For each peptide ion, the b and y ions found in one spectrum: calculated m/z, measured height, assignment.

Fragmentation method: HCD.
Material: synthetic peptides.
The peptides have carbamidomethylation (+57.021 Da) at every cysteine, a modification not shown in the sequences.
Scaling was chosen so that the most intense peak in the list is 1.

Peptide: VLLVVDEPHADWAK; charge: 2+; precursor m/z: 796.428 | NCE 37
147.11 (rel. 0.07) y1
213.16 (rel. 1.00) b2
218.15 (rel. 0.06) y2
326.24 (rel. 0.36) b3
404.23 (rel. 0.07) y3
412.71 (rel. 0.03) y7^2
425.31 (rel. 0.04) b4
519.26 (rel. 0.07) y4
534.74 (rel. 0.01) y9^2
584.28 (rel. 0.02) y10^2
590.29 (rel. 0.12) y5
727.35 (rel. 0.07) y6
824.40 (rel. 0.28) y7
953.45 (rel. 0.06) y8
1068.47 (rel. 0.10) y9
1167.54 (rel. 0.11) y10
1266.61 (rel. 0.05) y11
1379.70 (rel. 0.03) y12

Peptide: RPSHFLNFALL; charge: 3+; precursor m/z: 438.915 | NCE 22
132.10 (rel. 0.29) y1
245.19 (rel. 0.10) y2
254.16 (rel. 0.01) b2
313.16 (rel. 0.01) b5^2
369.71 (rel. 0.01) b6^2
426.73 (rel. 0.20) b7^2
478.25 (rel. 0.01) b4
500.26 (rel. 0.66) b8^2
535.78 (rel. 1.00) b9^2
592.32 (rel. 0.13) b10^2
625.32 (rel. 0.01) b5
738.40 (rel. 0.02) b6
852.45 (rel. 0.02) b7
999.52 (rel. 0.01) b8
1070.55 (rel. 0.05) b9

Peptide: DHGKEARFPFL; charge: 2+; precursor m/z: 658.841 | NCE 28
132.10 (rel. 0.03) y1
253.09 (rel. 0.84) b2
279.17 (rel. 0.02) y2
310.11 (rel. 0.14) b3
376.22 (rel. 0.12) y3
397.70 (rel. 0.01) b7^2
438.21 (rel. 0.06) b4
504.29 (rel. 0.01) y8^2
519.76 (rel. 0.06) b9^2
523.29 (rel. 0.05) y4
532.80 (rel. 0.07) y9^2
567.25 (rel. 0.05) b5
593.29 (rel. 0.23) b10^2
601.33 (rel. 1.00) y10^2
638.29 (rel. 0.02) b6
679.39 (rel. 0.05) y5
750.43 (rel. 0.19) y6
794.39 (rel. 0.03) b7
879.47 (rel. 0.26) y7
941.46 (rel. 0.05) b8
1007.57 (rel. 0.14) y8
1064.59 (rel. 0.59) y9

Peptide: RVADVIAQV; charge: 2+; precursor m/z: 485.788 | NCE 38
118.09 (rel. 0.13) y1
246.14 (rel. 0.05) y2
442.24 (rel. 0.87) b4
541.31 (rel. 1.00) b5
654.39 (rel. 0.56) b6
725.43 (rel. 0.28) b7
853.49 (rel. 0.06) b8

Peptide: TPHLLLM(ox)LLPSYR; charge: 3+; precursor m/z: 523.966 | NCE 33
175.12 (rel. 0.05) y1
199.11 (rel. 0.01) b2
261.64 (rel. 0.10) y4^2
281.67 (rel. 0.01) b5^2
336.17 (rel. 0.01) b3
338.18 (rel. 0.01) y2
338.21 (rel. 0.01) b6^2
411.73 (rel. 0.12) b7^2
425.21 (rel. 0.04) y3
449.25 (rel. 0.02) b4
468.27 (rel. 0.03) b8^2
522.27 (rel. 1.00) y4
524.81 (rel. 0.01) b9^2
562.33 (rel. 0.04) b5
635.35 (rel. 0.07) y5
675.42 (rel. 0.09) b6
698.39 (rel. 0.01) b12^2
748.44 (rel. 0.06) y6
822.45 (rel. 0.15) b7
895.47 (rel. 0.01) y7
935.54 (rel. 0.10) b8
1048.62 (rel. 0.01) b9

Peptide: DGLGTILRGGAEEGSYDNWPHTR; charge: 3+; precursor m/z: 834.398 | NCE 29
175.12 (rel. 0.08) y1
255.64 (rel. 0.13) y4^2
276.17 (rel. 0.13) y2
286.14 (rel. 0.07) b3
348.68 (rel. 0.08) y5^2
413.23 (rel. 0.10) y3
510.28 (rel. 1.00) y4
544.75 (rel. 0.09) y8^2
588.27 (rel. 0.09) y9^2
670.38 (rel. 0.07) b7
696.36 (rel. 0.18) y5
810.40 (rel. 0.23) y6
826.48 (rel. 0.09) b8
883.50 (rel. 0.07) b9
916.41 (rel. 0.07) y16^2
925.43 (rel. 0.29) y7
972.95 (rel. 0.15) y17^2
1011.56 (rel. 0.08) b11
1029.49 (rel. 0.28) y18^2
1080.02 (rel. 0.14) y19^2
1088.49 (rel. 0.14) y8
1108.53 (rel. 0.55) y20^2
1140.60 (rel. 0.11) b12
1232.54 (rel. 0.16) y10
1269.64 (rel. 0.11) b13
1326.66 (rel. 0.07) b14
1361.59 (rel. 0.09) y11
1413.70 (rel. 0.11) b15

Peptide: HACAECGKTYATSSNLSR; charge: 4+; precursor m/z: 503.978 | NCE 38
175.12 (rel. 0.95) y1
209.10 (rel. 0.90) b2
262.15 (rel. 0.92) y2
369.13 (rel. 0.43) b3
375.24 (rel. 0.77) y3
440.17 (rel. 0.55) b4
489.28 (rel. 0.81) y4
508.21 (rel. 0.29) b9^2
569.21 (rel. 0.49) b5
576.31 (rel. 1.00) y5
589.74 (rel. 0.37) b10^2
663.34 (rel. 0.56) y6
729.24 (rel. 0.25) b6
786.27 (rel. 0.35) b7
914.36 (rel. 0.22) b8

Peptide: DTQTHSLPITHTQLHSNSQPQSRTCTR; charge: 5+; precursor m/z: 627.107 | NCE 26
175.12 (rel. 0.11) y1
217.08 (rel. 0.17) b2
335.64 (rel. 0.02) b6^2
335.83 (rel. 0.03) y8^3
345.14 (rel. 0.04) b3
392.19 (rel. 0.07) b7^2
440.71 (rel. 0.40) b8^2
446.19 (rel. 0.07) b4
497.25 (rel. 0.04) b9^2
503.25 (rel. 0.42) y8^2
520.24 (rel. 0.10) y13^3
537.24 (rel. 0.04) y4
547.78 (rel. 0.04) b10^2
567.28 (rel. 0.11) y9^2
570.96 (rel. 0.19) b15^3
583.25 (rel. 0.08) b5
599.97 (rel. 0.06) b16^3
600.62 (rel. 0.04) y15^3
610.79 (rel. 0.26) y10^2
616.31 (rel. 0.23) b11^2
634.31 (rel. 0.53) y16^3
637.98 (rel. 0.04) b17^3
666.99 (rel. 0.03) b18^3
667.82 (rel. 0.28) y11^2
670.28 (rel. 0.16) b6
679.99 (rel. 0.81) y17^3
693.35 (rel. 0.18) y5
709.68 (rel. 0.07) b19^3
711.33 (rel. 0.80) y12^2
713.68 (rel. 1.00) y18^3
730.86 (rel. 0.09) b13^2
751.37 (rel. 0.22) y19^3
779.86 (rel. 0.23) y13^2
780.38 (rel. 0.14) y6
783.36 (rel. 0.53) b7
783.72 (rel. 0.66) y20^3
784.72 (rel. 0.31) b21^3
787.40 (rel. 0.10) b14^2
836.40 (rel. 0.09) y14^2
850.43 (rel. 0.13) y22^3
855.93 (rel. 0.03) b15^2
900.43 (rel. 0.08) y15^2
950.96 (rel. 0.06) y16^2
993.50 (rel. 0.15) b9
1005.49 (rel. 0.03) y8
1070.01 (rel. 0.05) y18^2

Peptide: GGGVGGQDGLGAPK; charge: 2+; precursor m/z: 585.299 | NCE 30
115.05 (rel. 0.02) b2
147.11 (rel. 0.09) y1
172.07 (rel. 0.11) b3
244.17 (rel. 0.34) y2
271.14 (rel. 0.16) b4
315.20 (rel. 0.05) y3
328.16 (rel. 0.05) b5
372.22 (rel. 0.11) y4
450.23 (rel. 0.04) y10^2
499.77 (rel. 0.09) y11^2
528.28 (rel. 0.02) y12^2
542.33 (rel. 0.08) y6
657.36 (rel. 0.12) y7
785.42 (rel. 0.07) y8
842.44 (rel. 0.23) y9
899.46 (rel. 1.00) y10
926.43 (rel. 0.04) b12

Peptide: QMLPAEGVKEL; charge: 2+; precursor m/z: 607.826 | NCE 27
132.10 (rel. 0.05) y1
260.11 (rel. 0.30) b2
373.19 (rel. 0.37) b3
389.24 (rel. 0.15) y3
421.73 (rel. 0.60) y8^2
478.28 (rel. 0.07) y9^2
542.28 (rel. 0.07) b10^2
545.33 (rel. 0.10) y5
674.37 (rel. 0.07) y6
842.46 (rel. 1.00) y8
955.55 (rel. 0.23) y9

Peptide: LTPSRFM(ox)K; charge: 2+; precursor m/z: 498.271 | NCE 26
147.11 (rel. 0.02) y1
215.14 (rel. 0.23) b2
294.15 (rel. 0.01) y2
391.20 (rel. 1.00) y6^2
425.22 (rel. 0.01) b7^2
441.22 (rel. 0.01) y3
441.73 (rel. 0.12) y7^2
597.32 (rel. 0.01) y4
684.35 (rel. 0.02) y5
781.40 (rel. 0.53) y6
882.45 (rel. 0.02) y7

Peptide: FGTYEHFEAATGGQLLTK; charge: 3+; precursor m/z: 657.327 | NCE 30
147.11 (rel. 0.16) y1
205.10 (rel. 0.36) b2
248.16 (rel. 0.32) y2
306.14 (rel. 0.10) b3
361.24 (rel. 0.20) y3
409.24 (rel. 0.13) y8^2
441.69 (rel. 0.01) b7^2
474.33 (rel. 0.16) y4
506.21 (rel. 0.08) b8^2
541.73 (rel. 0.10) b9^2
598.25 (rel. 0.01) b5
602.39 (rel. 0.05) y5
627.77 (rel. 0.04) b11^2
659.41 (rel. 0.30) y6
686.86 (rel. 0.23) y13^2
716.43 (rel. 1.00) y7
735.31 (rel. 0.18) b6
751.39 (rel. 0.06) y14^2
817.48 (rel. 0.78) y8
832.92 (rel. 0.13) y15^2
882.38 (rel. 0.06) b7
883.44 (rel. 0.31) y16^2
888.51 (rel. 0.31) y9
911.95 (rel. 0.55) y17^2
912.43 (rel. 0.27) b17^2
959.55 (rel. 0.25) y10
1011.42 (rel. 0.13) b8
1082.46 (rel. 0.24) b9
1088.59 (rel. 0.16) y11
1153.49 (rel. 0.16) b10
1235.66 (rel. 0.14) y12
1372.72 (rel. 0.04) y13

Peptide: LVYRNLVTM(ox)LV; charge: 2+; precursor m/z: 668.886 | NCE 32
118.09 (rel. 0.05) y1
213.16 (rel. 0.22) b2
231.17 (rel. 0.46) y2
378.21 (rel. 0.13) y3
380.23 (rel. 0.10) b6^2
429.76 (rel. 0.06) b7^2
479.25 (rel. 0.13) y4
480.29 (rel. 0.15) b8^2
532.32 (rel. 0.06) b4
553.80 (rel. 0.16) b9^2
610.35 (rel. 0.01) b10^2
646.37 (rel. 0.14) b5
759.45 (rel. 0.39) b6
858.52 (rel. 1.00) b7
959.57 (rel. 0.38) b8
961.55 (rel. 0.03) y8
1106.60 (rel. 0.70) b9
1124.61 (rel. 0.14) y9
1219.69 (rel. 0.06) b10
1223.68 (rel. 0.01) y10

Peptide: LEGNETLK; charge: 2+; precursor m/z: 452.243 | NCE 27
147.11 (rel. 0.08) y1
243.13 (rel. 0.27) b2
260.20 (rel. 0.05) y2
300.16 (rel. 0.01) b3
361.24 (rel. 0.05) y3
490.29 (rel. 0.02) y4
604.33 (rel. 0.03) y5
661.35 (rel. 1.00) y6
790.39 (rel. 0.54) y7